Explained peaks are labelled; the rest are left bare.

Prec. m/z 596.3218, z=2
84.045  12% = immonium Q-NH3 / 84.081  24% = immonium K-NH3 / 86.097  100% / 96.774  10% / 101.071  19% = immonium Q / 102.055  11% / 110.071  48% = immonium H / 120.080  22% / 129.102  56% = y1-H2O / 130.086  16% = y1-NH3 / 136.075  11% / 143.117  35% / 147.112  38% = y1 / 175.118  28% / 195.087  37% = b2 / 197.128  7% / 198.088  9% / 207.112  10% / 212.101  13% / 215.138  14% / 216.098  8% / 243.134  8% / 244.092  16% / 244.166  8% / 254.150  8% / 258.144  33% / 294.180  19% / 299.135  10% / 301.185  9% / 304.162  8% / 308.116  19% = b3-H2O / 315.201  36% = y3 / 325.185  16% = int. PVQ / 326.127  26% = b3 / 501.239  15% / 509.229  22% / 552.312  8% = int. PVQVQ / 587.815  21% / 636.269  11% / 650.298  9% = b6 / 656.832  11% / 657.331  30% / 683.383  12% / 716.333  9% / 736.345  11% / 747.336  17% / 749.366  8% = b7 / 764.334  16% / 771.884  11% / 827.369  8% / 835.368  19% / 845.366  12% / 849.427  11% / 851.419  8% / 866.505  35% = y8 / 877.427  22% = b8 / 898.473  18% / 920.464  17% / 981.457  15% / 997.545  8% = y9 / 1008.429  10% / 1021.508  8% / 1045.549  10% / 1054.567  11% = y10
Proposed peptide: HGMPVQVQPAK 90%
Elemental formula: C52H86N16O14S; Theoretical neutral mass: 1190.6230 Da; Explained intensity: 38%; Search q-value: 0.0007; Stretches of unproven order: P4-Q6, P9-A10

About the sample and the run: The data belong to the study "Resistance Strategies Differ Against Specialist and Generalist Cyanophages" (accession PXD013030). Experimental condition: organism: Synechococcus; treatment: cyanophage infection. The sample was digested using trypsin. Instrument: Q Exactive; fragmentation: HCD.